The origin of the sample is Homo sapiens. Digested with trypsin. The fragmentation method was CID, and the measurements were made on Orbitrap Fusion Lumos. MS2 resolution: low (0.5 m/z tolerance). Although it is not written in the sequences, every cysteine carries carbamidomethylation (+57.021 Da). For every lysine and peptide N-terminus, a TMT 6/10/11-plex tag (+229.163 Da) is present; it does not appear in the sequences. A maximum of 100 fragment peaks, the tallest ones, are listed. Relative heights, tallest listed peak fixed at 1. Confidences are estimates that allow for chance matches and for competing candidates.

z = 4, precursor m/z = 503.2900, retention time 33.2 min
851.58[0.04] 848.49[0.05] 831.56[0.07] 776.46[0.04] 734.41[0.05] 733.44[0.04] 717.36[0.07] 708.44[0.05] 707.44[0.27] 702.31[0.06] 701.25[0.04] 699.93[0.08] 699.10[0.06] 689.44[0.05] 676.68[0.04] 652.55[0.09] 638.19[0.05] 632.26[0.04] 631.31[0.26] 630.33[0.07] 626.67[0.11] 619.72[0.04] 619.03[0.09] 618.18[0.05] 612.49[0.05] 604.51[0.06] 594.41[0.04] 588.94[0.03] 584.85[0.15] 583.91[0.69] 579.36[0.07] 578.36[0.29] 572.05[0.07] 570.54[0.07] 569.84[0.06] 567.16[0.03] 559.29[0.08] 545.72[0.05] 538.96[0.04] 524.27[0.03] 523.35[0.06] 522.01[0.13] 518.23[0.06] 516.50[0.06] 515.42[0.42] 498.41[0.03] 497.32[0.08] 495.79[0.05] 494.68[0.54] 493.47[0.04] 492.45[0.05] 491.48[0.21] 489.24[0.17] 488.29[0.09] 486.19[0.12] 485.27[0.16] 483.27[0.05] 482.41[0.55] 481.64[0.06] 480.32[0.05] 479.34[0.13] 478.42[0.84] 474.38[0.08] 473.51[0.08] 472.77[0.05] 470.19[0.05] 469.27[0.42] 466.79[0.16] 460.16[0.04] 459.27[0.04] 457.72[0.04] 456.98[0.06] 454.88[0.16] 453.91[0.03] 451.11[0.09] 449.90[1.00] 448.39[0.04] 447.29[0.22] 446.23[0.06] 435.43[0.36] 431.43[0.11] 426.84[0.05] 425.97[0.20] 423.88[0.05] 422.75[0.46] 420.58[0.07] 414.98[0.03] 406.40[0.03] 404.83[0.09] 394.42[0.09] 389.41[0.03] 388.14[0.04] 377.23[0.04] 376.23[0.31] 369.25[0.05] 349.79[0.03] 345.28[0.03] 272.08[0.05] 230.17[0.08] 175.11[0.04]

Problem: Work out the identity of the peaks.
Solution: 376.23 is y1 +K, 447.29 is y2 +A, 578.36 is y3 +M, 707.44 is y4 +E, 422.75 is y5^2 +H, 491.48 is y6^2 +H, 394.42 is b3^2 +KAE, 515.42 is b5^2 +IE, 583.91 is b6^2 +H, 652.55 is b7^2 +H, 435.43 is b7^3, 478.42 is b8^3 +E, 559.29 is a1, 377.23 is y1 M+1, 448.39 is y2 M+1, 579.36 is y3 M+1, 708.44 is y4 M+1

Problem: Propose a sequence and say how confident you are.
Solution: KAEIEHHEMAK, 0.99

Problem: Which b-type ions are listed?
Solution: b3, b5, b6, b7 and b8.

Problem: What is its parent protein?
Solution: Protein polybromo-1 (PBRM1, Q86U86), residues 284 to 294.

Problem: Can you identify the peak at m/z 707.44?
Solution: Peak at m/z 707.44, assigned y4: the last 4 residues (EMAK), charge 1+.